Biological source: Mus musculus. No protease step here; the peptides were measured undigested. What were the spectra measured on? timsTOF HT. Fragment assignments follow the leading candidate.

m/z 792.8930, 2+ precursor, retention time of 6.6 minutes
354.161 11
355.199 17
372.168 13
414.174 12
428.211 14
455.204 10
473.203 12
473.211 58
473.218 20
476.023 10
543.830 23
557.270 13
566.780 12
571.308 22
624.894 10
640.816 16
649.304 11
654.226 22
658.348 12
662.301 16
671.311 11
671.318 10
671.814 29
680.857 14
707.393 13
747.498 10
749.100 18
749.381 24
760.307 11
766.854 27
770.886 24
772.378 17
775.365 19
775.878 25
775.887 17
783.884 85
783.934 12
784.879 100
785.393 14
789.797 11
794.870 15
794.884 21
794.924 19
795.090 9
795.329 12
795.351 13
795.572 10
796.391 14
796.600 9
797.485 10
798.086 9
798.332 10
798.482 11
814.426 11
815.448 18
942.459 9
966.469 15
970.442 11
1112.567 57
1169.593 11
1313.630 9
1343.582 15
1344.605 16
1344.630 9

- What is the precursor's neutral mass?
  1583.771 Da. Working: subtract the proton mass 1.00728 from the m/z, then multiply by 2.

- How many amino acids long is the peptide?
  It has 14 residues.

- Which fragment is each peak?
  571.308 -> y5; 658.348 -> y6; 814.426 -> y7; 1112.567 -> y10; 680.857 -> y12^2; 749.381 -> y13^2; 372.168 -> b3; 473.218 -> b4; 671.311 -> b12^2; 355.199 -> y3-H2O; 354.161 -> b3-H2O; 455.204 -> b4-H2O; 662.301 -> b12-H2O^2; 783.884 -> parent-H2O^2

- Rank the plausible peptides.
  SHFTPNSRSPTEPK
Assignment confidence: confident

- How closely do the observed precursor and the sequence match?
  The theoretical m/z is 792.8919, which gives an error of +1.4 ppm.

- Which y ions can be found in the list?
  y5, y6, y7, y10, y12 and y13.

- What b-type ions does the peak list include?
  b3, b4 and b12.

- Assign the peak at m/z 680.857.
  Peak at m/z 680.857, assigned y12^2: the last 12 residues (FTPNSRSPTEPK), charge 2+.